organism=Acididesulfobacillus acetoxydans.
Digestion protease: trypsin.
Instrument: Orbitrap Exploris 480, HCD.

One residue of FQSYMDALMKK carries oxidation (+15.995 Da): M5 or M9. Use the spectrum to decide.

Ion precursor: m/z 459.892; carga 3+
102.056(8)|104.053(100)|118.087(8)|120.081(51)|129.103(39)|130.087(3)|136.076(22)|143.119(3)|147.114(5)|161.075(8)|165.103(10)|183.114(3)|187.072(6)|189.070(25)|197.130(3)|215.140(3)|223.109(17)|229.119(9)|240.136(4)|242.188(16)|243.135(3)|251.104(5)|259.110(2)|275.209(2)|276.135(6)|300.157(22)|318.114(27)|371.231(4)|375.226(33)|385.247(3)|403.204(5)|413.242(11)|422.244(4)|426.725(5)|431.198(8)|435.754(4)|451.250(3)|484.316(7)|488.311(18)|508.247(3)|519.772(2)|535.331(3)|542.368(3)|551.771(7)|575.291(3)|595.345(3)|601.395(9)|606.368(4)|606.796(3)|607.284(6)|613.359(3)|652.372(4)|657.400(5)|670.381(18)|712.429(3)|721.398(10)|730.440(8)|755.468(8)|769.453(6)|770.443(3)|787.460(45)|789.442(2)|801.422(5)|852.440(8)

The observation of y3 at 422.244, y5 at 606.368 and y6 at 721.398 is consistent with M9 and inconsistent with M5. Answer: M9 (FQSYMDALM[Oxidation]KK).

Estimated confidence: 0.99
Ion assignments:
M immonium	104.053
F immonium	120.081
y1-H2O	129.103
y1-NH3	130.087
Y immonium	136.076
y1	147.114
b2-NH3	259.110
y2	275.209
b2	276.135
int(DAL)	300.157
int(MDA)	318.114
y3	422.244
y7 2+	426.725
int(MDAL)	431.198
y9-CH4SO 2+	519.772
y4	535.331
y5-CH4SO	542.368
y9 2+	551.771
y5	606.368
y10-H2O 2+	606.796
y6-CH4SO	657.400
y6	721.398
y7	852.440